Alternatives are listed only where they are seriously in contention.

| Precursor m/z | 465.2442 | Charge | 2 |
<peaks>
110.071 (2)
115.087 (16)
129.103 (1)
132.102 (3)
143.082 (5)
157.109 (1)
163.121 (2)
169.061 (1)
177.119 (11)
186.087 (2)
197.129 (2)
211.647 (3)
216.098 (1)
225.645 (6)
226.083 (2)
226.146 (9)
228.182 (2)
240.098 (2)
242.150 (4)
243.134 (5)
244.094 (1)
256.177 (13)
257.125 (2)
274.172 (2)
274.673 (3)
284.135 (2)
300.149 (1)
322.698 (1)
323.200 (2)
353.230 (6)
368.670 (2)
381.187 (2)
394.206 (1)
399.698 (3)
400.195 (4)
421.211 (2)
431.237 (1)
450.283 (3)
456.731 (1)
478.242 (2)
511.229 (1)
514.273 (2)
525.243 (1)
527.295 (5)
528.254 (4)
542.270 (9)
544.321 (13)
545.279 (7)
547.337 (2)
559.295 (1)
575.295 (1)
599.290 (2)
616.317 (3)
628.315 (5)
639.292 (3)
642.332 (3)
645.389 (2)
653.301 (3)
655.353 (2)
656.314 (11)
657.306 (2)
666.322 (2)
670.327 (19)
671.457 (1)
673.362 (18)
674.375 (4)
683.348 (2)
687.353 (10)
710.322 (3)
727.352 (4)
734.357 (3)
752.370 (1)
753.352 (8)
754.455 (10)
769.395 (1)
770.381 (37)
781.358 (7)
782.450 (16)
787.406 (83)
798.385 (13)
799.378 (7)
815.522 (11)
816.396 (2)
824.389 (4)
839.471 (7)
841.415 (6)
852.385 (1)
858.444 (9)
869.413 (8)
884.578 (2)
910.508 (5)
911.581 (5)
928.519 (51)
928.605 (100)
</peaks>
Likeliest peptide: AANERQQL
ID confidence: very high
Modifications: none; Theoretical neutral mass: 928.4726 Da; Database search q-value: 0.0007; From protein: Amyloid-beta precursor protein (APP, P05067); Protein positions: 446-453; Precursor neutral mass: 928.474 Da
Marked peaks: 115.09: a2 | 132.10: y1 | 143.08: b2 | 240.10: b3-NH3 | 242.15: y2-H2O | 243.13: y2-NH3 | 257.13: b3 | 394.21: y6^2 | 399.70: b7^2 | 400.20: int. NER | 421.21: y7-NH3^2 | 456.73: precursor-NH3^2 | 514.27: a5 | 525.24: b5-NH3 | 527.30: y4-NH3 | 528.25: int. NERQ | 542.27: b5 | 544.32: y4 | 642.33: a6 | 653.30: b6-NH3 | 655.35: y5-H2O | 670.33: b6 | 673.36: y5 | 769.40: y6-H2O | 770.38: y6-NH3 | 781.36: b7-NH3 | 787.41: y6 | 798.39: b7 | 841.42: y7-NH3 | 858.44: y7
Probable second peptide in the scan: RVPPPPHGA/2 at m/z 464.26, with 256.18: b2 | 284.14: y3 | 353.23: b3 | 381.19: y4 | 450.28: b4 | 478.24: y5 | 547.34: b5 | 575.30: y6

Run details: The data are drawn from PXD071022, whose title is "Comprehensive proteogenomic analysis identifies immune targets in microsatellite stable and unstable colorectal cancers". The sample was sourced from Homo sapiens. Experimental condition: material: primary tumor tissue (colon); clinical group: colorectal adenocarcinoma; extract: HLA class I peptides (W6/32 immunoprecipitation). The spectra come from peptides that were not subjected to protease digestion. The data come from Orbitrap Ascend.